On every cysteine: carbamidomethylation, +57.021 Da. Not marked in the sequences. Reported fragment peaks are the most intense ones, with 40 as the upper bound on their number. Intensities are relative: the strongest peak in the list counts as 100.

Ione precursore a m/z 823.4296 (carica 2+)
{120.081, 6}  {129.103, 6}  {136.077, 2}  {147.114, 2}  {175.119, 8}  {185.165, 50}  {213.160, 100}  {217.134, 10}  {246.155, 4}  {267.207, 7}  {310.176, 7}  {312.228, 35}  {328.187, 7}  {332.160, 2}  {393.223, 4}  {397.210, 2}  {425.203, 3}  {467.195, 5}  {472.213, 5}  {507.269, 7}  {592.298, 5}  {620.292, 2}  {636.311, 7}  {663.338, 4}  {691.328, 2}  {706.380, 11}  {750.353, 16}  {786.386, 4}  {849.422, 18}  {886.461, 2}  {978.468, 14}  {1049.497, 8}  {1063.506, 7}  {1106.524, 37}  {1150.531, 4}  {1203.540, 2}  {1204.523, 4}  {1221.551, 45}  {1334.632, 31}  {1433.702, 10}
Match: VLVIDGAEVNENFAR
Confidence: 99%
Calculated mass: 1644.8471 Da | Precursor mass error: -1.5 ppm | Share of listed intensity explained: 82% | Backbone bonds with an ion: 13 of 14 | Source protein: Large ribosomal subunit protein uL4 (rplD, A1B028) | Location: 150-164 | Measured neutral mass: 1644.845 Da | Order not fixed by the main ion series: V1-L2
Explained peaks:
213.160,b2
185.165,a2
1221.551,y11
1106.524,y10
312.228,b3
1334.632,y12
849.422,y7
750.353,y6
978.468,y8
1433.702,y13
175.119,y1
1049.497,y9
507.269,y4
328.187,internal VID
636.311,y5
120.081,imm. F
1204.523,y11-NH3
246.155,y2
393.223,y3
1203.540,y11-H2O

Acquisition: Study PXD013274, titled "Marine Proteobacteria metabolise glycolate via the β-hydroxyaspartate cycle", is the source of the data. Origin (species): Paracoccus denitrificans PD1222. Sample conditions: strain: PD1222; material: cells; time: mid-exponential phase; extract: SDS lysate, tryptic peptides (SP3). Digestion enzyme: trypsin. The measurements were made on Q Exactive.